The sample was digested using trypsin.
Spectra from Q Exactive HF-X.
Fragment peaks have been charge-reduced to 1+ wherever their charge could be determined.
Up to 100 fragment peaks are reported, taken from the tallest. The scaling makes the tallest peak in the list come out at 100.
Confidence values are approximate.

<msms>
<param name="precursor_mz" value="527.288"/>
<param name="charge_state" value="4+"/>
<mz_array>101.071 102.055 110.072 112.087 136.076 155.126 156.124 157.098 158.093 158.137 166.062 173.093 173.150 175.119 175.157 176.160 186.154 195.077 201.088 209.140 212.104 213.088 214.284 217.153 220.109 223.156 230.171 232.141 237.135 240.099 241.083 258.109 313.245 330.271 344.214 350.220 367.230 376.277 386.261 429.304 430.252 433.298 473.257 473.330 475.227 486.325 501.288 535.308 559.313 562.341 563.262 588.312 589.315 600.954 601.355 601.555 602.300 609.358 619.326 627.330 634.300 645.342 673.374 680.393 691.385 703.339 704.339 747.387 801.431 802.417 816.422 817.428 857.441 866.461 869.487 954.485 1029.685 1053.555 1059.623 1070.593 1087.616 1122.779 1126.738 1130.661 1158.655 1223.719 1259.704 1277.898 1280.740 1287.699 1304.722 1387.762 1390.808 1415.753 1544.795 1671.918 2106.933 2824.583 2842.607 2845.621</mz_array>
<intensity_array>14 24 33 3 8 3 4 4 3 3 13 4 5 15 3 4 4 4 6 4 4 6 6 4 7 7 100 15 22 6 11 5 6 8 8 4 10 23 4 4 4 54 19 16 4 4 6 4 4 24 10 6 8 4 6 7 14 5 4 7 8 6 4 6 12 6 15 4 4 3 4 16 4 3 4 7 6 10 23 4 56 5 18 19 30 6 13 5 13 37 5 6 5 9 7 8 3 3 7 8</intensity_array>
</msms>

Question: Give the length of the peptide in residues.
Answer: 12 residues in total.

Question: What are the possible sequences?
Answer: [TMT6plex]-NEEQK[TMT6plex]AEQEEGK[TMT6plex]
Assignment confidence: 99%
Competing matches: none close

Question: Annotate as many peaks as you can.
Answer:
m/z 101.07: Imm-Q
m/z 102.06: Imm-E
m/z 217.15: y2 2+
m/z 230.17: cleaved tag
m/z 344.21: b1
m/z 376.28: y1
m/z 433.30: y2
m/z 473.26: b2
m/z 535.31: b5-H2O 2+
m/z 562.34: y3
m/z 588.31: y11 3+
m/z 602.30: b3
m/z 673.37: y4-H2O
m/z 691.39: y4
m/z 801.43: y5-H2O
m/z 802.42: y5-NH3
m/z 1059.62: a5
m/z 1070.59: b5-NH3
m/z 1087.62: b5
m/z 1130.66: a6
m/z 1158.66: b6
m/z 1259.70: a7
m/z 1287.70: b7
m/z 1387.76: a8
m/z 1415.75: b8
m/z 1544.80: b9

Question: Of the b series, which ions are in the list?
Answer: b1, b2, b3, b5, b6, b7, b8 and b9.